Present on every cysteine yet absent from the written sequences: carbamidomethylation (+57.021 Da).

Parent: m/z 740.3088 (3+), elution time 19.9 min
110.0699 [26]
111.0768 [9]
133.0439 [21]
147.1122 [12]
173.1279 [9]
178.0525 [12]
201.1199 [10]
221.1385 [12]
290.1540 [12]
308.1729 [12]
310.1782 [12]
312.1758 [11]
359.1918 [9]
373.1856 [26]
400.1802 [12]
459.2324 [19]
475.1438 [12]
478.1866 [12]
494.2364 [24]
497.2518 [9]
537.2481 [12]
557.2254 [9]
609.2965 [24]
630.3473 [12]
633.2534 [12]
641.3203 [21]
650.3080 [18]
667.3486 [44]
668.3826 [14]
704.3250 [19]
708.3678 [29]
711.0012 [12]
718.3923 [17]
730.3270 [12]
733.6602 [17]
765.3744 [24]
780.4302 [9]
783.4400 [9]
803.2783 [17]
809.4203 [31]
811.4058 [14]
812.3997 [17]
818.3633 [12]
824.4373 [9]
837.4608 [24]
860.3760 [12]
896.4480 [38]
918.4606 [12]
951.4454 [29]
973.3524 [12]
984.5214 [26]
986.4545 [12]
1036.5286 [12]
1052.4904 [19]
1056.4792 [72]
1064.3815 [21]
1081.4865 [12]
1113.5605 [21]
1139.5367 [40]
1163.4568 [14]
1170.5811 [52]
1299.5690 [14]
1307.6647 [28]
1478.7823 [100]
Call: CRCPGGDTCVCSTVAEFSR (0.90)
Modifications: only the fixed ones | Formula: C86H139N29O32S4 | Monoisotopic mass: 2217.9024 Da | Mass error: +1.0 ppm | Share of listed intensity explained: 22% | Species: Homo sapiens | Measured neutral mass: 2217.905 Da
Peak labels:
110.0699 [26] <?>
111.0768 [9] <?>
133.0439 [21] <a1>
147.1122 [12] <?>
173.1279 [9] <?>
178.0525 [12] <?>
201.1199 [10] <?>
221.1385 [12] <?>
290.1540 [12] <?>
308.1729 [12] <?>
310.1782 [12] <?>
312.1758 [11] <?>
359.1918 [9] <internal-STVA>
373.1856 [26] <?>
400.1802 [12] <?>
459.2324 [19] <?>
475.1438 [12] <?>
478.1866 [12] <?>
494.2364 [24] <?>
497.2518 [9] <?>
537.2481 [12] <?>
557.2254 [9] <?>
609.2965 [24] <y5>
630.3473 [12] <?>
633.2534 [12] <?>
641.3203 [21] <?>
650.3080 [18] <?>
667.3486 [44] <?>
668.3826 [14] <?>
704.3250 [19] <?>
708.3678 [29] <y6>
711.0012 [12] <?>
718.3923 [17] <?>
730.3270 [12] <?>
733.6602 [17] <?>
765.3744 [24] <?>
780.4302 [9] <?>
783.4400 [9] <?>
803.2783 [17] <b7>
809.4203 [31] <y7>
811.4058 [14] <?>
812.3997 [17] <?>
818.3633 [12] <?>
824.4373 [9] <?>
837.4608 [24] <?>
860.3760 [12] <?>
896.4480 [38] <y8>
918.4606 [12] <?>
951.4454 [29] <?>
973.3524 [12] <?>
984.5214 [26] <?>
986.4545 [12] <?>
1036.5286 [12] <?>
1052.4904 [19] <?>
1056.4792 [72] <y9>
1064.3815 [21] <b9>
1081.4865 [12] <?>
1113.5605 [21] <?>
1139.5367 [40] <?>
1163.4568 [14] <b10>
1170.5811 [52] <?>
1299.5690 [14] <?>
1307.6647 [28] <?>
1478.7823 [100] <?>

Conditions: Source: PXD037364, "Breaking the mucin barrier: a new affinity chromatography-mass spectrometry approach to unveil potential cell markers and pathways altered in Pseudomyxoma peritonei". Species listed for the study: Homo sapiens and Trypanosoma cruzi cruzi. Mucin homogenised, Con A then albumin/IgG depletion columns, acetone precipitation, EasyPep trypsin digestion; nanoLC on TripleTOF 6600+, pooled DDA runs for spectral library, samples by SWATH DIA. The peptides result from digestion with trypsin. Spectra from TripleTOF 6600.